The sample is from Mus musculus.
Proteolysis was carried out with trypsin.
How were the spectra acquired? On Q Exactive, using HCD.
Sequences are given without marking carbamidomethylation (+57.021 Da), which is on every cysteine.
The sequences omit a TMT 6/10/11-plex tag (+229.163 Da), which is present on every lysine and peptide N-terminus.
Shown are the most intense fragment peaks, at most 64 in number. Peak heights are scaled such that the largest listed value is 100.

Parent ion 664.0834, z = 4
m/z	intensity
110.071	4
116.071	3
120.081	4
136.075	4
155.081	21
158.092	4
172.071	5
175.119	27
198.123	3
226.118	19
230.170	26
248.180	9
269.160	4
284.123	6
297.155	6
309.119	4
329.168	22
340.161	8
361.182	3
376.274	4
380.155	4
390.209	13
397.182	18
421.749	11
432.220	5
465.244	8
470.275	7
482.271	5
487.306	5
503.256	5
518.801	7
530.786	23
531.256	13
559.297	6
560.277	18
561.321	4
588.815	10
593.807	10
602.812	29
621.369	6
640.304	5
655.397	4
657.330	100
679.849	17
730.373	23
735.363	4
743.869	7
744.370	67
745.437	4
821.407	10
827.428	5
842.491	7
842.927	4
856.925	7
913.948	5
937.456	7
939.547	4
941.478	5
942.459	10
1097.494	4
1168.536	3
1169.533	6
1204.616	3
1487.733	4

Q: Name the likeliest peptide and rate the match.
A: GEDGKDGSPGEPGANGLPGAAGER (secure)

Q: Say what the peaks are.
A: 155.081 int. PG, 158.092 y1-NH3+, 172.071 int. NG, 175.119 y1+, 226.118 int. PGA, 230.170 tag ion, 284.123 int. PGE, 297.155 int. PGAA, 329.168 y7++, 340.161 int. PGAN, 361.182 y3+, 397.182 int. PGANG, 432.220 y4+, 503.256 y5+, 530.786 b6++, 531.256 b3+, 559.297 b7++, 560.277 y6+, 593.807 b8-H2O++, 602.812 b8++, 640.304 y7-NH3+, 657.330 y7+, 679.849 b10++, 735.363 b11-H2O++, 744.370 b11++, 821.407 b13++, 827.428 y9+, 856.925 b14++, 913.948 b15++, 941.478 y10+, 942.459 b16++, 1204.616 b8+, 1487.733 b11+